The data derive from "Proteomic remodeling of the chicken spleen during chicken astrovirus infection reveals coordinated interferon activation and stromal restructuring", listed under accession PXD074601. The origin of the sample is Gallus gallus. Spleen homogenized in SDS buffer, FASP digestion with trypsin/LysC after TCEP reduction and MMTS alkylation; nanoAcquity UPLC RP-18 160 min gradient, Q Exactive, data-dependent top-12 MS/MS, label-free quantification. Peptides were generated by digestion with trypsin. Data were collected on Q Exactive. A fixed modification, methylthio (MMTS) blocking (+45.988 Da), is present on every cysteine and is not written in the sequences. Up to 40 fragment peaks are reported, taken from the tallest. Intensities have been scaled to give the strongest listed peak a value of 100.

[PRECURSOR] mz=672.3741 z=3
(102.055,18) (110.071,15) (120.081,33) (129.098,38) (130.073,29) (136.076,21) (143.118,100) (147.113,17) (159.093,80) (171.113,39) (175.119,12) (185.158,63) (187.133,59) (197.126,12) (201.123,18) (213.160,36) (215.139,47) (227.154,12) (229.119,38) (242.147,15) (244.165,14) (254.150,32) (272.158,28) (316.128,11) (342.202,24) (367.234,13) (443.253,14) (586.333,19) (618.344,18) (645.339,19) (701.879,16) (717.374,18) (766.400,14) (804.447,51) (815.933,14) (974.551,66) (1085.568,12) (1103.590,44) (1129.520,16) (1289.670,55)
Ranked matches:
1) GLTLVEIWEGLSVDDIKK	confident, 99%
Formula: C92H151N21O29; Precursor mass error: +0.9 ppm; Matched intensity: 69%; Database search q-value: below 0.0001; Residues whose order the peaks leave open: G1-L2, G10-L11, S12-V13, D14-K17
Matched peaks:
y1: 147.113
y5: 618.344
y7: 804.447
y9: 974.551
y10: 1103.590
y11: 1289.670
y11(2+): 645.339
y12(2+): 701.879
y13(2+): 766.400
y14(2+): 815.933
b2: 171.113
b3: 272.158
y10-18: 1085.568
b3-18: 254.150
b4-18: 367.234
a2: 143.118
a3: 244.165
int LS: 201.123
int LV: 213.160
int LT: 215.139
int VE: 229.119
int WE: 316.128
int LVE: 342.202
E immonium: 102.055
W immonium: 159.093